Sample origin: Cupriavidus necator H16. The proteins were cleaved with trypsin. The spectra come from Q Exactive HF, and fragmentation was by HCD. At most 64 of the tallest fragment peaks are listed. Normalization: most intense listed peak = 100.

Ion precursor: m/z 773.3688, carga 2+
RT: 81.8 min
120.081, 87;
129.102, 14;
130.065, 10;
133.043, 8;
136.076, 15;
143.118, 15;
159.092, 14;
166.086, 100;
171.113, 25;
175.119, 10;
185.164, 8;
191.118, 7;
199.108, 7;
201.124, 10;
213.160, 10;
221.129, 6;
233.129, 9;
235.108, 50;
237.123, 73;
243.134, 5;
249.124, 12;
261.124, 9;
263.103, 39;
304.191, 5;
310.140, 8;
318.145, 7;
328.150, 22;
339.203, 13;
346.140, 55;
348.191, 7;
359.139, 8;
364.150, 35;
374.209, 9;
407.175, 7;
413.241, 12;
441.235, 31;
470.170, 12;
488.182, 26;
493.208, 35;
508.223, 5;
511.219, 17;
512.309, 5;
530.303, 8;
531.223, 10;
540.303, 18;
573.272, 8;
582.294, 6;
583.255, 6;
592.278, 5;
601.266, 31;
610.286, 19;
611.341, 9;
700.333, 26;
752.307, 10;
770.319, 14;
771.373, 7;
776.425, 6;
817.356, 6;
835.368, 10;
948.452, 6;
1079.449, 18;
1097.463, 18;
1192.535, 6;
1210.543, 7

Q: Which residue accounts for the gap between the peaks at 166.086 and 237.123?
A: Peak-to-peak difference 71.037; matches alanine (A), residue mass 71.037.

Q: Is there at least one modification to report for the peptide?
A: Yes. The peptide carries the following: carbamidomethylation on C6.

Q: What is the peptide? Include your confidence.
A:
#1 DFTFVC[Carbamidomethyl]PTEIVAF 0.99

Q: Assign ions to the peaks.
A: y1+ 166.086 | y2+ 237.123 | y7+ 776.425 | b2+ 263.103 | b3+ 364.150 | b4+ 511.219 | b5+ 610.286 | b6+ 770.319 | b9+ 1097.463 | b10+ 1210.543 | b3-H2O+ 346.140 | b4-H2O+ 493.208 | b5-H2O+ 592.278 | b6-H2O+ 752.307 | b9-H2O+ 1079.449 | b10-H2O+ 1192.535 | a2+ 235.108 | a5+ 582.294 | internal-VA-CO 143.118 | internal-VA 171.113 | internal-IV-CO 185.164 | internal-PT 199.108 | internal-IV 213.160 | internal-FT-CO 221.129 | internal-EI 243.134 | internal-FT 249.124 | internal-PTE-H2O 310.140 | internal-PTE 328.150 | internal-TFV 348.191 | internal-C[Carbamidomethyl]PT 359.139 | internal-FVC[Carbamidomethyl] 407.175 | internal-EIVA 413.241 | internal-PTEI 441.235 | internal-C[Carbamidomethyl]PTE 488.182 | internal-TFVC[Carbamidomethyl] 508.223 | internal-PTEIV 540.303 | internal-PTEIVA 611.341 | imm F 120.081 | imm C(cam) 133.043

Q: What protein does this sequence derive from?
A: Alkyl hydroperoxide reductase C (H16_A1460, Q0KBM6), residues 52 to 64.